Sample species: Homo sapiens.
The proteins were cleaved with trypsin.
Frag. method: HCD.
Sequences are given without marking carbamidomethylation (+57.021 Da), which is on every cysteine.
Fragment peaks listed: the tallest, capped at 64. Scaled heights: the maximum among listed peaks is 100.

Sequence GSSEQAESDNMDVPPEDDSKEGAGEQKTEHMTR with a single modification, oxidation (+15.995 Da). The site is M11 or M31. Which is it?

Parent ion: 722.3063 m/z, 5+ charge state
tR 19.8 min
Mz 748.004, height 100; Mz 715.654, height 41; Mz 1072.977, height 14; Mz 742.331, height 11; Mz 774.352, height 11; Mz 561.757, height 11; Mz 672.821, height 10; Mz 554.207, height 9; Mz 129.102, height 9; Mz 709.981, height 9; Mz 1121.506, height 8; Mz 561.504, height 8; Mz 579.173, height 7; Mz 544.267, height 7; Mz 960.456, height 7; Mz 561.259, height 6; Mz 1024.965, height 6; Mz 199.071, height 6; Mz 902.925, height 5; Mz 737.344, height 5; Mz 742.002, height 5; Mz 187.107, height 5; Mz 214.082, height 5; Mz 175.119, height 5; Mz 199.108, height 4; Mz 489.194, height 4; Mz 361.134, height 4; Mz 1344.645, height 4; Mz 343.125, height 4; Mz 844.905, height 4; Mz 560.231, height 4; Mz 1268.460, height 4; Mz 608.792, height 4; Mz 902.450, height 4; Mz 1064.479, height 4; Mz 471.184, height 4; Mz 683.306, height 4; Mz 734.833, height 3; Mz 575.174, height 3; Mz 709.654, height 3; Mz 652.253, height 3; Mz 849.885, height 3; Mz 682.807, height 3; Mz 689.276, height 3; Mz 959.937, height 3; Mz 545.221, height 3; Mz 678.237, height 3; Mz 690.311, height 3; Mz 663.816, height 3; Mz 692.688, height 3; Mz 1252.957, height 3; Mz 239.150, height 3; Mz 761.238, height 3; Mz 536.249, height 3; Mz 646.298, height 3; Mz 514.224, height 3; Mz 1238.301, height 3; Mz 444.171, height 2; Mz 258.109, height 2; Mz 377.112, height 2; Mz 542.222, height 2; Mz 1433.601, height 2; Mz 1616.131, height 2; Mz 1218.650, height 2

The ions y19^3+ at 715.654, y20^3+ at 748.004 and y19^2+ at 1072.977 fit M11 and not M31. The modified site is M11, giving GSSEQAESDNM[Oxidation]DVPPEDDSKEGAGEQKTEHMTR.

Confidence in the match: 99%
Fragment assignments:
  748.004 y20^3+
  715.654 y19^3+
  1072.977 y19^2+
  774.352 y6
  672.821 y12^2+
  554.207 PPEDD internal
  1121.506 y20^2+
  544.267 y4
  737.344 y13^2+
  214.082 b3-H2O
  175.119 y1
  489.194 b5
  361.134 b4
  1344.645 y12
  343.125 b4-H2O
  844.905 y15^2+
  560.231 b6
  608.792 y10^2+
  902.450 y7
  1064.479 y19-NH3^2+
  471.184 b5-H2O
  683.306 y18^3+
  689.276 b7
  959.937 y17^2+
  663.816 y12-H2O^2+
  258.109 EQ internal
  377.112 DNM[Oxidation] internal
  542.222 b6-H2O